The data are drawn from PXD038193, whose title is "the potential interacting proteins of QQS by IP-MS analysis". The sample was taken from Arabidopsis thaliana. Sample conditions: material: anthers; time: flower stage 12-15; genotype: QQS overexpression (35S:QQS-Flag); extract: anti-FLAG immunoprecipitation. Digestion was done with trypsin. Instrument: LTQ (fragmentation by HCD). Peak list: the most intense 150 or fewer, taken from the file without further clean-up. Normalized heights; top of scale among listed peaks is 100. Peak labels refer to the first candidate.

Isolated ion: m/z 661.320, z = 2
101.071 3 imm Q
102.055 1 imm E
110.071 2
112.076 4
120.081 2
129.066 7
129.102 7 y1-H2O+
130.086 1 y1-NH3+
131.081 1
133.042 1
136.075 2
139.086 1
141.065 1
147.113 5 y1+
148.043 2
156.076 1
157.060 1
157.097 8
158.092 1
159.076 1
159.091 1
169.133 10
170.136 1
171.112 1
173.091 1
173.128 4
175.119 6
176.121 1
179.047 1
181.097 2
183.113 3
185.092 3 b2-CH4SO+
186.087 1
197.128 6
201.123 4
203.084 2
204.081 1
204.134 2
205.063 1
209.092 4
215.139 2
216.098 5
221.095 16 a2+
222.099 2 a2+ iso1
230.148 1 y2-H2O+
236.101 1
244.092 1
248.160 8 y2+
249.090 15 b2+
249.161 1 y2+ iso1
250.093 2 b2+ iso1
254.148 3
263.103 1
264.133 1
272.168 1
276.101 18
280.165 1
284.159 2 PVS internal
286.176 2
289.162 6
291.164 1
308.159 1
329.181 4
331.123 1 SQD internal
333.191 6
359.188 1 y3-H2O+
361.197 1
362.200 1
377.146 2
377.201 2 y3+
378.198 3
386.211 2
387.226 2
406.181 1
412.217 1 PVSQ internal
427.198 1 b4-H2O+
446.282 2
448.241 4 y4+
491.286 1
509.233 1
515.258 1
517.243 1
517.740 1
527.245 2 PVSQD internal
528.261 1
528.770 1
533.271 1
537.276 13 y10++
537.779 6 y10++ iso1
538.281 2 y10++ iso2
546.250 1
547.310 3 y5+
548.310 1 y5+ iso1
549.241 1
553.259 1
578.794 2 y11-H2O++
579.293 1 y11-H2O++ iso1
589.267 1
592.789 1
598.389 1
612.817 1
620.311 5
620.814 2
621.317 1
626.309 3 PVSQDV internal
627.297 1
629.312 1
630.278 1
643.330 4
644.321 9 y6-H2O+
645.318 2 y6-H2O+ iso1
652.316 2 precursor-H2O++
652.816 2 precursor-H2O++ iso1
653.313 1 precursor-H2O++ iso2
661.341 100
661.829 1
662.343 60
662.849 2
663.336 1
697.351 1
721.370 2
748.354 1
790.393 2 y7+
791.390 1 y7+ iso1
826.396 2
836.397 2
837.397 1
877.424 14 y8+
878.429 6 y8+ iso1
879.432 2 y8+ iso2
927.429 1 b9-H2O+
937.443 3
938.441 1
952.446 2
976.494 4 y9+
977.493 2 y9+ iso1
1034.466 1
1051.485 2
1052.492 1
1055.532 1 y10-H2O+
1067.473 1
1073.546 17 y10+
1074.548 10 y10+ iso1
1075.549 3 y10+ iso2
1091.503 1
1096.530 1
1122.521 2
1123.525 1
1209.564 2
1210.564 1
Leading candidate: M[+15.9949]TPVSQDVAETK
Assignment confidence: secure
Theoretical neutral mass: 1320.6231 Da | Explained intensity: 33% | Bond coverage: 9 of 11